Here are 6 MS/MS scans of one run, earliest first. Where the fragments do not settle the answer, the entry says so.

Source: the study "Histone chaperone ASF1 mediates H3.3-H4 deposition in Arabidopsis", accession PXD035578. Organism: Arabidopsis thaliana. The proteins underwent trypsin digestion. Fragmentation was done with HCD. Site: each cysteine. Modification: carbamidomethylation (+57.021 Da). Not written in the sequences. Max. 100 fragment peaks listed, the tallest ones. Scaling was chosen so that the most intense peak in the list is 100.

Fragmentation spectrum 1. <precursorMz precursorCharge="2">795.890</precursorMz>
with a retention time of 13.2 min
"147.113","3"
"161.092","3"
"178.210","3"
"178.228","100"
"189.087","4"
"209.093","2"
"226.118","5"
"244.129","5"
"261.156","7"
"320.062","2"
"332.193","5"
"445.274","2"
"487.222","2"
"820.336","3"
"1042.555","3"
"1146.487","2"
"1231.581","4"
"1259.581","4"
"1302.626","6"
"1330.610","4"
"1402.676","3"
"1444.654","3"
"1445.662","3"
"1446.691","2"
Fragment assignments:
y1	147.113
y2	261.156
y3	332.193
y4	445.274
y9	1042.555
y13	1402.676
b2	189.087
b8	820.336
b11	1146.487
b12	1259.581
b13	1330.610
b14	1444.654
y2-NH3	244.129
a2	161.092
a12	1231.581
a13	1302.626
b14 M+1	1445.662
Ranked matches:
  TSSSS[Formyl]ADRPQTLANK [30%]
  TSS[Formyl]SSADRPQTLANK [30%]
  TSSS[Formyl]SADRPQTLANK [25%]

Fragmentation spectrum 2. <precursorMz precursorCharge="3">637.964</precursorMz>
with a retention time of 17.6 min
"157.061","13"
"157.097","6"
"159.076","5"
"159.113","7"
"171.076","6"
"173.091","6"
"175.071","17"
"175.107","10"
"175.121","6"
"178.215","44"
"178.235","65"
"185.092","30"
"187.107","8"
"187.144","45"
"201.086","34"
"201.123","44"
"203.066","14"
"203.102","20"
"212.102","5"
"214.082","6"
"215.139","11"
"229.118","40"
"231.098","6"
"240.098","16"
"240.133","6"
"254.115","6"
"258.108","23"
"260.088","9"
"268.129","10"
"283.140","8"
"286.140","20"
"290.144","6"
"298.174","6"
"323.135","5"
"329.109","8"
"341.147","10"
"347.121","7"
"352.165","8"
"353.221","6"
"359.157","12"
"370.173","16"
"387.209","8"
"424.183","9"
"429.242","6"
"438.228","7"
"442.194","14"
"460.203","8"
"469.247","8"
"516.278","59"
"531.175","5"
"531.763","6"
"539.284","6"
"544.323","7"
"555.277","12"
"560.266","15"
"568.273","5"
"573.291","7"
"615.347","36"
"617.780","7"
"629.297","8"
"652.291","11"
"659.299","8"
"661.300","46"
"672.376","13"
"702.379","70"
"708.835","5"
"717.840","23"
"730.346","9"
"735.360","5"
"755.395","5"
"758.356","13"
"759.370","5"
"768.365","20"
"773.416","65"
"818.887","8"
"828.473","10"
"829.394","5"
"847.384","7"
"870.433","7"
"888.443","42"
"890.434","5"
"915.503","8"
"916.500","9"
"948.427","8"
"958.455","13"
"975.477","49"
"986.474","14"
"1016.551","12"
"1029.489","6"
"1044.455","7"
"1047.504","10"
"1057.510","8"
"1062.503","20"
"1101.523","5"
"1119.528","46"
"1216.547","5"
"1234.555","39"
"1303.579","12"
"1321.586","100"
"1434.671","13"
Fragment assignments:
y4	429.242
y5	516.278
y6	615.347
y7	702.379
y8	773.416
y8^2	387.209
y9	888.443
y10	975.477
y11	1062.503
y12	1119.528
y12^2	560.266
y13	1234.555
y13^2	617.780
y14	1321.586
y14^2	661.300
y15	1434.671
y15^2	717.840
y16^2	768.365
y17^2	818.887
b2	175.071
y9-H2O	870.433
y10-NH3	958.455
y12-H2O	1101.523
y13-H2O	1216.547
y14-H2O	1303.579
y14-H2O^2	652.291
y15-H2O^2	708.835
b2-H2O	157.061
b3-H2O	258.108
b4-H2O	359.157
b5-H2O	460.203
b6-H2O	573.291
int(AS)	159.076
int(SV-CO)	159.113
int(TT-CO)	175.107
int(TT-H2O)	185.092
int(SV)	187.107
int(TI-CO)	187.144
int(IS)	201.123
int(SD)	203.066
int(TT)	203.102
int(TI)	215.139
int(SDG)	260.088
int(D[Dehydrated]GK)	283.140
int(VSD[Dehydrated]G)	341.147
int(SDGS)	347.121
int(SD[Dehydrated]GK)	370.173
Ranked matches:
  SSTTTISDGSSDASVSD[Dehydrated]GKK [85%]
  none of these [15%]

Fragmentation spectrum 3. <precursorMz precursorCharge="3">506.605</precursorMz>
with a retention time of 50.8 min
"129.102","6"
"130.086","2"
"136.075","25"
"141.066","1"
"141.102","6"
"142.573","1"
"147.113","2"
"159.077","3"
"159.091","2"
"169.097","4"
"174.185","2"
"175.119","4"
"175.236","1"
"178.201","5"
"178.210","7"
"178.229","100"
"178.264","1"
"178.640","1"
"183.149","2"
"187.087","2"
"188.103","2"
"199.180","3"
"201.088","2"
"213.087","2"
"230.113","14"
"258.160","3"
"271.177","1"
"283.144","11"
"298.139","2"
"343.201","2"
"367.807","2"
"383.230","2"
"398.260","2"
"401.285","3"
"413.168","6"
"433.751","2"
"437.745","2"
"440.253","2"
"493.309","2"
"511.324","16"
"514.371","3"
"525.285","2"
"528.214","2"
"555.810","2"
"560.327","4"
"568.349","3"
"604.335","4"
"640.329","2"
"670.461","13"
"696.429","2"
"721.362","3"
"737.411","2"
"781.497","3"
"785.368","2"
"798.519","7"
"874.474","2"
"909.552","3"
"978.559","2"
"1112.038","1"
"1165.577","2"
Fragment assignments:
y2	230.113
y3	343.201
y4	440.253
y5	568.349
y6	696.429
y7^2	398.260
y10^2	555.810
y11^2	604.335
y2-NH3	213.087
a2	283.144
int(PAE)	298.139
int(PAED)	413.168
int(PAEDVK)	640.329
immonium Y	136.075
Ranked matches:
  FYPAEDVKKPLPN [98%]

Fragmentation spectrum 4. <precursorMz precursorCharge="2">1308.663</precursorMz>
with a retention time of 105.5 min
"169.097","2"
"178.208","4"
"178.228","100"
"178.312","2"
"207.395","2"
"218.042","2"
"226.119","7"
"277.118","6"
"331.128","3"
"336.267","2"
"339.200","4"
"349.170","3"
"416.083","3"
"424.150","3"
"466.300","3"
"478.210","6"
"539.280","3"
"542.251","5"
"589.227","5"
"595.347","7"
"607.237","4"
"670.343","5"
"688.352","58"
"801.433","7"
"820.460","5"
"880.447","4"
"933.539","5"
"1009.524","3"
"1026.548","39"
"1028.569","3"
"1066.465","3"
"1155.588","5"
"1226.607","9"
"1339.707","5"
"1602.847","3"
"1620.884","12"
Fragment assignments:
y3	349.170
y4	478.210
y6	688.352
y7	801.433
y9	1026.548
y10	1155.588
y11	1226.607
y12	1339.707
y15	1620.884
b2	277.118
b5	607.237
y6-H2O	670.343
y9-NH3	1009.524
b5-H2O	589.227
int(PA)	169.097
int(PQ)	226.119
int(PQI)	339.200
int(PAIIA)	466.300
int(PAIIAE)	595.347
Ranked matches:
  FEDNTVTSTPAIIAEPQIPIESDK via the M+1 peak [90%]

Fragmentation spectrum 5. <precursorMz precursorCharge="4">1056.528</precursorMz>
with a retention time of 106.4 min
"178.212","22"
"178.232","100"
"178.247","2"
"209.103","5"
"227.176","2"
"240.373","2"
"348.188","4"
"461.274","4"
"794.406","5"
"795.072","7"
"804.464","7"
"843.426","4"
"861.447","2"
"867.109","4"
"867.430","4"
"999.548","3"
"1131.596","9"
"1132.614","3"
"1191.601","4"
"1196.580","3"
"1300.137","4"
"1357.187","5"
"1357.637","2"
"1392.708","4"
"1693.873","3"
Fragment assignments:
y4	348.188
y5	461.274
y8	804.464
y11	1131.596
b2	209.103
b23^3	794.406
b24^3	843.426
b25^2	1300.137
b25^3	867.109
Ranked matches:
  HAVLGAANSRPDLILTGHQDNAEFALAM[Oxidation]CPTEPFVLSGGK via the M+2 peak [30%]
  HAVLGAANSRPDLILTGHQDN[Deamidated]AEFALAM[Oxidation]CPTEPFVLSGGK via the M+1 peak [15%]
  HAVLGAAN[Deamidated]SRPDLILTGHQDNAEFALAM[Oxidation]CPTEPFVLSGGK via the M+1 peak [10%]
  none of these [45%]

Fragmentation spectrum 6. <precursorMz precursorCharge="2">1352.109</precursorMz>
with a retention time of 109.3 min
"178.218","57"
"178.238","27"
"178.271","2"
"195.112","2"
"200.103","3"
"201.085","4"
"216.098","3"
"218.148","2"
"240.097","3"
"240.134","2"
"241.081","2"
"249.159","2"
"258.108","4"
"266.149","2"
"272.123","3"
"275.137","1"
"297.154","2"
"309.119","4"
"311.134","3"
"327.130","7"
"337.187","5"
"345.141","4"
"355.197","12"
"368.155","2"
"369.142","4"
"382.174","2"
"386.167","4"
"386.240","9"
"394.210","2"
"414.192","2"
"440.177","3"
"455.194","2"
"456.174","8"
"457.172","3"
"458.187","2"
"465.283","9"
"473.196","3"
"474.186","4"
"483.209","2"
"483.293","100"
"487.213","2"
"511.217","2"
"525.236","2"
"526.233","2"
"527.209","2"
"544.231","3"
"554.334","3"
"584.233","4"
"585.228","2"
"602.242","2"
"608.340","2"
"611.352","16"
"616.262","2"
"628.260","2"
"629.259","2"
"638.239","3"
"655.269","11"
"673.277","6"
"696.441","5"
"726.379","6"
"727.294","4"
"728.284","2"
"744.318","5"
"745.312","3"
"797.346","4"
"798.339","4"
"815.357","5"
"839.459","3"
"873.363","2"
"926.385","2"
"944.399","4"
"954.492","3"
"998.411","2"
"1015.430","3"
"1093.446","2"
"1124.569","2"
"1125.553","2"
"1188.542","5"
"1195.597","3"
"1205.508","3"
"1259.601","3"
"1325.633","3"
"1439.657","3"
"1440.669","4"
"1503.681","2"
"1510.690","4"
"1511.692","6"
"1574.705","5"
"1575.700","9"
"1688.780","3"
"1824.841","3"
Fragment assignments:
y2	218.148
y4	386.240
y5	483.293
y6	554.334
y7	611.352
y8	726.379
y9	839.459
y10	954.492
y12	1188.542
y13	1259.601
y15	1503.681
y16	1574.705
b3	345.141
b4	474.186
b5	602.242
b6	673.277
b7	744.318
b8	815.357
b9	944.399
b10	1015.430
y13-CH4SO	1195.597
y15-CH4SO	1439.657
b3-H2O	327.130
b4-H2O	456.174
b5-H2O	584.233
b6-H2O	655.269
b7-NH3	727.294
b8-H2O	797.346
b8-NH3	798.339
b9-H2O	926.385
b10-NH3	998.411
int(PP)	195.112
int(QA)	200.103
int(AE)	201.085
int(SQ)	216.098
int(QE-H2O)	240.097
int(PAA)	240.134
int(QE)	258.108
int(APP)	266.149
int(AAE)	272.123
int(APPA)	337.187
int(QEQ-H2O)	368.155
int(QEQ)	386.167
int(SQEQ)	473.196
y15-CH4SO M+1	1440.669
y16 M+1	1575.700
Ranked matches:
  ESQEQAAAEAIADEASM[Oxidation]DIDGAPPAAK via the M+1 peak [98%]